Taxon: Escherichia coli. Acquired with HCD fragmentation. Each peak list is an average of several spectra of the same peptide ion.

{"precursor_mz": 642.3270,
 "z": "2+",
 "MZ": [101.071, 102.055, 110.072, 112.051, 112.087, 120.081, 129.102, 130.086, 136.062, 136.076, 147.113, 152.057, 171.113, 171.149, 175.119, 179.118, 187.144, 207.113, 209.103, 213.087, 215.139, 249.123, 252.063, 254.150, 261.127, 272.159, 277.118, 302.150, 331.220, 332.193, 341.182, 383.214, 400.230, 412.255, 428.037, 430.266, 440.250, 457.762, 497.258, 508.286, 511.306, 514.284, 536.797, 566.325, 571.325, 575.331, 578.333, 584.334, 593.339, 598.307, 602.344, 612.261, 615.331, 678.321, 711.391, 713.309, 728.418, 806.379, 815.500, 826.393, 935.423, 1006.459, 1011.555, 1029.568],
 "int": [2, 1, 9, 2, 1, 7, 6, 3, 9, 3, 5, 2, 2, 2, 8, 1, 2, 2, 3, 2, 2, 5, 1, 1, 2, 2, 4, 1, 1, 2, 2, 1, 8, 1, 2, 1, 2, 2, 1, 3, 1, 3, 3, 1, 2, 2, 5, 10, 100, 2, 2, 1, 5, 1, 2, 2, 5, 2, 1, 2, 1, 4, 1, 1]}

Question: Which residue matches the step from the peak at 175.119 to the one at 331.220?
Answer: The residue mass of arginine (R) is 156.101, which matches the gap of 156.101.

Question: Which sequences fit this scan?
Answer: LGTSVLTGGS[+79.9663]RR, very likely

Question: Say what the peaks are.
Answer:
175.119	y1
331.220	y2
612.261	y5
713.309	y6
826.393	y7
171.113	b2
272.159	b3
514.284	y5-H3PO4
615.331	y6-H3PO4
728.418	y7-H3PO4
457.762	y9-H3PO4++
508.286	y10-H3PO4++
536.797	y11-H3PO4++
254.150	b3-H2O
341.182	b4-H2O
440.250	b5-H2O
935.423	b10-H2O
1011.555	b11-H3PO4
593.339	precursor-H3PO4++
187.144	internal LT-CO
215.139	internal LT
112.087	imm(R-NH3)

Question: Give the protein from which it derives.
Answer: Glutamate 5-kinase (proB, P0A7B5), residues 11 to 22.

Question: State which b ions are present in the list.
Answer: b2 and b3.

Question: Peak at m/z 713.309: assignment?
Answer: m/z: 713.309 | Ion: y6 | Description: the last 6 residues (TGGSRR), charge 1+

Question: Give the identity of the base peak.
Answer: Ion: precursor-H3PO4++. m/z: 593.339. Corresponds to the whole peptide after loss of phosphoric acid.